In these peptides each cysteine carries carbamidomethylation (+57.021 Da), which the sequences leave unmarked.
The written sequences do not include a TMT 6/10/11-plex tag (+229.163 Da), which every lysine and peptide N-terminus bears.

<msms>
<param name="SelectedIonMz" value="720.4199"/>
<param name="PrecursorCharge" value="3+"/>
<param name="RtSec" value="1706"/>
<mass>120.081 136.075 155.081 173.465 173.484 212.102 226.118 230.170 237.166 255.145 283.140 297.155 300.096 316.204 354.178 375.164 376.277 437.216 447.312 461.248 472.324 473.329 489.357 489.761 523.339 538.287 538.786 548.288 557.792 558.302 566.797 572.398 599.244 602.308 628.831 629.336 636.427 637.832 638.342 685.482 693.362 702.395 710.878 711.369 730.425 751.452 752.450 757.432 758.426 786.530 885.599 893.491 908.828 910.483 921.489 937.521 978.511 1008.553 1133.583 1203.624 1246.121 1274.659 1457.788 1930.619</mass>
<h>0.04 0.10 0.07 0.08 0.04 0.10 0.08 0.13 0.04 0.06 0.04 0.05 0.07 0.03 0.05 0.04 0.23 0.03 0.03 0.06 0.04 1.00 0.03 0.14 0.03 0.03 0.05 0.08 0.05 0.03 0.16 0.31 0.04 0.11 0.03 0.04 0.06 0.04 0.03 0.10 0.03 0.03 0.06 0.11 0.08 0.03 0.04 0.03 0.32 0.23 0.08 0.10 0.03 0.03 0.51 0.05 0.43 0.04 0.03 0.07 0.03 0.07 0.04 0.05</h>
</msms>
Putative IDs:
#1 SSSGPLYGPGAAVTIVPK [0.99]
Mods: only the fixed ones; Precursor mass error: -1.1 ppm; Matched intensity: 66%; Precursor neutral mass: 2158.238 Da; Order not shown by the fragments: S1-G4, P5-L6, P9-A11
Interpreted peaks: 376.277 = y1+, 473.329 = y2+, 237.166 = y2++, 572.398 = y3+, 685.482 = y4+, 786.530 = y5+, 885.599 = y6+, 548.288 = b4+, 758.426 = b6+, 921.489 = b7+, 978.511 = b8+, 1203.624 = b11+, 1274.659 = b12+, 893.491 = a7+, 155.081 = GP internal, 212.102 = GPG internal, 226.118 = PGA internal, 283.140 = GPGA internal, 297.155 = PGAA internal, 375.164 = YGPG internal, 136.075 = imm Y, 230.170 = whole tag

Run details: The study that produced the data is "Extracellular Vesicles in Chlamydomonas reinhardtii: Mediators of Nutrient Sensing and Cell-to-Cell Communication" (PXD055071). Sample source (organism): Chlamydomonas reinhardtii. The protein sample was treated with trypsin for digestion. Fragmentation: HCD; instrument: Orbitrap Fusion.